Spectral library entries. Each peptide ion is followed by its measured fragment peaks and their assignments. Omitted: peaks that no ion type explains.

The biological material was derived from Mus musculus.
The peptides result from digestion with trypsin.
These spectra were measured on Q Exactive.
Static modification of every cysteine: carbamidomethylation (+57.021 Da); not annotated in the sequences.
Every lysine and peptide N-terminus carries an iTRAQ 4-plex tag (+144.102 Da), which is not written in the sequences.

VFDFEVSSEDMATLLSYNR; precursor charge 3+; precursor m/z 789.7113
102.055   7 (imm E)
104.053   9 (imm M)
120.081   13 (imm F)
136.076   13 (imm Y)
145.109   9 (intact tag)
147.077   3 (internal SS-CO)
155.082   2 (internal AT-H2O)
157.061   3 (internal SS-H2O)
158.092   4 (y(1)-NH3)
173.092   2 (internal AT)
175.071   5 (internal SS)
175.119   19 (y(1))
183.113   2 (internal LS-H2O)
187.144   6 (internal TL-CO)
189.087   4 (internal SE-CO)
199.072   4 (internal SE-H2O)
201.123   3 (internal LS)
215.139   4 (internal TL)
216.182   4 (a(1))
217.082   8 (internal SE)
219.080   5 (internal DM-CO)
223.108   7 (internal SY-CO)
227.066   4 (internal ED-H2O)
244.178   10 (b(1))
245.077   6 (internal ED)
247.075   4 (internal DM)
251.103   3 (internal SY)
272.135   12 (y(2)-NH3)
277.118   3 (internal FE)
278.113   2 (internal YN)
286.103   5 (internal SSE-H2O)
286.122   4 (internal MAT-H2O)
289.162   7 (y(2))
304.114   2 (internal SSE)
304.133   2 (internal MAT)
314.098   3 (internal SED-H2O)
332.109   14 (internal SED)
391.246   5 (b(2))
419.140   14 (internal SSED)
435.199   5 (y(3)-NH3)
452.225   14 (y(3))
506.273   61 (b(3))
522.230   5 (y(4)-NH3)
539.257   49 (y(4))
634.333   3 (y(5)-H2O)
635.314   5 (y(5)-NH3)
652.342   53 (y(5))
748.401   3 (y(6)-NH3)
754.391   7 (a(5))
765.426   23 (y(6))
782.385   100 (b(5))
848.463   2 (y(7)-H2O)
853.459   3 (a(6))
866.474   35 (y(7))
881.453   39 (b(6))
919.500   6 (y(8)-H2O)
937.511   26 (y(8))
950.475   11 (b(7)-H2O)
968.485   10 (b(7))
1037.510   4 (b(8)-H2O)
1050.543   3 (y(9)-H2O)
1068.551   9 (y(9))
1165.565   3 (y(10)-H2O)
1166.560   3 (y(10)-H2O iso1)
1183.577   8 (y(10))
1299.587   15 (b(10))
1312.625   2 (y(11))
Confidence: 99%

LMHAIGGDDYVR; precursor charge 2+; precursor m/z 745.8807
110.071   22 (imm H)
136.076   16 (imm Y)
145.108   44 (intact tag)
158.092   10 (y(1)-NH3)
175.119   62 (y(1))
181.109   8 (internal HA-CO)
209.103   22 (internal HA)
230.077   2 (internal GGD)
230.198   19 (a(1))
235.144   10 (internal YV-CO)
241.112   11 (internal MH-CO)
251.103   3 (internal DY-CO)
257.161   11 (y(2)-NH3)
258.193   47 (b(1))
263.139   5 (internal YV)
269.107   21 (internal MH)
274.187   8 (y(2))
279.097   5 (internal DY)
288.083   2 (internal GDD)
299.169   3 (internal AIGG)
322.187   7 (internal HAI)
340.143   21 (internal MHA)
345.104   13 (internal GGDD)
361.238   5 (a(2))
389.234   29 (b(2))
394.124   3 (internal DDY)
420.224   7 (y(3)-NH3)
437.250   96 (y(3))
453.228   8 (internal MHAI)
470.246   3 (b(8)^2+)
498.298   45 (a(3))
526.293   42 (b(3))
527.760   11 (b(9)^2+)
535.252   6 (y(4)-NH3)
551.768   5 (y(10)^2+)
552.278   71 (y(4))
569.335   8 (a(4))
579.324   3 (b(4)-H2O)
597.331   35 (b(4))
649.292   2 (y(5)-H2O)
650.277   4 (y(5)-NH3)
667.301   4 (y(5))
682.418   2 (a(5))
710.415   9 (b(5))
724.325   10 (y(6))
764.321   6 (y(7)-NH3)
767.435   3 (b(6))
781.348   71 (y(7))
876.420   2 (y(8)-H2O)
877.409   3 (y(8)-NH3)
894.432   72 (y(8))
939.486   4 (b(8))
948.447   4 (y(9)-NH3)
965.468   100 (y(9))
1054.514   9 (b(9))
1084.514   3 (y(10)-H2O)
1085.500   6 (y(10)-NH3)
1102.528   60 (y(10))
1216.549   2 (y(11)-NH3)
1233.568   45 (y(11))
Confidence: 99%

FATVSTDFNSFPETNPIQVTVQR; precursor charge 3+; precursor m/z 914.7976
120.081   100 (imm F)
145.108   11 (intact tag)
175.119   27 (y(1))
183.149   18 (internal PI-CO)
184.072   8 (internal NS-H2O)
199.108   20 (internal PE-CO)
201.123   3 (internal TV)
202.082   7 (internal NS)
211.144   7 (internal PI)
216.098   5 (internal TN)
217.082   4 (internal TD)
227.102   32 (internal PE)
228.134   5 (internal QV)
235.107   8 (internal SF)
242.150   4 (internal IQ)
262.118   7 (internal FN)
263.103   3 (internal DF)
264.182   4 (a(1))
286.103   4 (internal STD-H2O)
286.151   9 (y(2)-NH3)
292.178   16 (b(1))
303.177   10 (y(2))
304.113   3 (internal STD)
310.139   12 (internal PET-H2O)
311.171   4 (internal QVT-H2O)
325.186   3 (internal NPI)
328.150   13 (internal PET)
329.182   3 (internal QVT)
331.140   8 (internal FNS-H2O)
339.202   24 (internal PIQ)
349.150   3 (internal FNS)
363.215   15 (b(2))
402.245   8 (y(3))
436.267   8 (a(3))
438.270   8 (internal PIQV)
442.193   13 (internal PETN)
446.252   51 (b(3)-H2O)
464.263   61 (b(3))
503.293   29 (y(4))
535.335   10 (a(4))
539.246   5 (internal PETNP)
539.318   4 (internal PIQVT)
545.320   37 (b(4)-H2O)
563.331   44 (b(4))
602.362   22 (y(5))
632.352   23 (b(5)-H2O)
650.363   20 (b(5))
712.411   4 (y(6)-H2O)
713.393   8 (y(6)-NH3)
730.421   29 (y(6))
733.400   13 (b(6)-H2O)
751.412   4 (b(6))
843.504   12 (y(7))
848.428   10 (b(7)-H2O)
866.438   78 (b(7))
923.526   6 (y(8)-NH3)
940.557   88 (y(8))
985.509   6 (a(8))
1013.505   14 (b(8))
1037.579   4 (y(9)-NH3)
1054.600   21 (y(9))
1127.550   8 (b(9))
1155.647   19 (y(10))
1196.569   10 (b(10)-H2O)
1214.581   4 (b(10))
1284.687   5 (y(11))
1363.737   4 (y(12)-H2O)
1364.724   5 (y(12)-NH3)
1381.743   63 (y(12))
Confidence: 99%

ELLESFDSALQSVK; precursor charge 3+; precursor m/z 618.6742
101.071   5 (imm Q)
102.055   7 (imm E)
120.081   57 (imm F)
145.108   19 (intact tag)
157.134   7 (internal AL-CO)
159.076   5 (internal SA)
185.056   8 (internal DS-H2O)
185.129   5 (internal AL)
203.066   5 (internal DS)
207.112   6 (internal SF-CO)
216.098   4 (internal QS)
235.108   5 (internal SF)
242.150   7 (internal LQ)
274.152   19 (b(1))
291.215   100 (y(1))
294.184   17 (y(4)-H2O^2+)
332.124   11 (internal SFD-H2O)
350.135   13 (internal SFD)
387.236   30 (b(2))
390.283   38 (y(2))
459.305   6 (y(3)-H2O)
472.326   9 (a(3))
477.316   82 (y(3))
500.321   42 (b(3))
587.364   19 (y(4)-H2O)
588.347   43 (y(4)-NH3)
605.375   30 (y(4))
629.363   60 (b(4))
698.384   44 (b(5)-H2O)
716.395   40 (b(5))
718.460   19 (y(5))
789.496   4 (y(6))
845.451   14 (b(6)-H2O)
978.492   35 (b(7))
1047.509   25 (b(8)-H2O)
1065.524   14 (b(8))
1118.541   20 (b(9)-H2O)
1136.560   12 (b(9))
Confidence: 99%

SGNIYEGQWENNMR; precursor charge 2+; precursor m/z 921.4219
136.076   11 (imm Y)
145.109   17 (intact tag)
158.092   10 (y(1)-NH3)
159.092   7 (imm W)
175.119   37 (y(1))
204.145   10 (a(1))
232.141   14 (b(1))
289.132   6 (y(2)-NH3)
289.163   7 (b(2))
306.160   12 (y(2))
375.212   18 (a(3))
403.205   100 (b(3))
420.201   7 (y(3))
488.294   42 (a(4))
516.291   32 (b(4))
517.218   8 (y(4)-NH3)
534.247   23 (y(4))
663.288   6 (y(5))
849.368   12 (y(6))
1034.444   28 (y(8))
1163.487   17 (y(9))
1326.552   18 (y(10))
1439.653   6 (y(11))
Confidence: 99%